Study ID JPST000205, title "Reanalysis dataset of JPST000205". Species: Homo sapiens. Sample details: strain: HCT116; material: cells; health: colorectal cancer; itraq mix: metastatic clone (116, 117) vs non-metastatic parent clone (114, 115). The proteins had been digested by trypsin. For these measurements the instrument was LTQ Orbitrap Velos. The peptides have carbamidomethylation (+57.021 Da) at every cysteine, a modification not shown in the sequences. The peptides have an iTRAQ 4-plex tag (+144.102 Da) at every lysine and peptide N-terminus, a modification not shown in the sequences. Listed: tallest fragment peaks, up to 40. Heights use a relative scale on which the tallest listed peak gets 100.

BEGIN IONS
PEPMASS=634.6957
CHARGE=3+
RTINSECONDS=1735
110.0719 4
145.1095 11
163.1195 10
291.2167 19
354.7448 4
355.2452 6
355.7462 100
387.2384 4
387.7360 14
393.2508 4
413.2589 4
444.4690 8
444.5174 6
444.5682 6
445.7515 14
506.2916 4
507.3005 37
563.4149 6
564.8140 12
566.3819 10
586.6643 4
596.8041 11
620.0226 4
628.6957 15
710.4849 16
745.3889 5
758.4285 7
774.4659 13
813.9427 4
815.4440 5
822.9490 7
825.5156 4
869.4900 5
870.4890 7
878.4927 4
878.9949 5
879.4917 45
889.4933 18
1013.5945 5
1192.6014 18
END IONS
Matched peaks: 291.2167 [y1 +K] | 563.4149 [y2 +K] | 710.4849 [y3 +F] | 355.7462 [y3^2] | 825.5156 [y4 +D] | 413.2589 [y4^2] | 1013.5945 [y6 +ST] | 507.3005 [y6^2] | 564.8140 [y7^2 +D] | 758.4285 [y9^2 +KD] | 822.9490 [y10^2 +E] | 387.2384 [b2 +LE] | 774.4659 [b4 +KD] | 387.7360 [b4^2] | 889.4933 [b5 +D] | 1192.6014 [b8 +STD] | 596.8041 [b8^2] | 813.9427 [y10-H2O^2] | 628.6957 [precursor-H2O^3] | 145.1095 [intact tag]
Candidate: LEKDDSTDFKK, probability 99%
Modified residues: only the fixed ones | Calculated mass: 1901.0593 Da | Matched intensity: 67% | Bond coverage: 8 of 10 | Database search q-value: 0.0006 | Source protein: Protein phosphatase 1 regulatory subunit 12A (PPP1R12A, O14974) | Protein positions: 924-934 | Protein's organism: Homo sapiens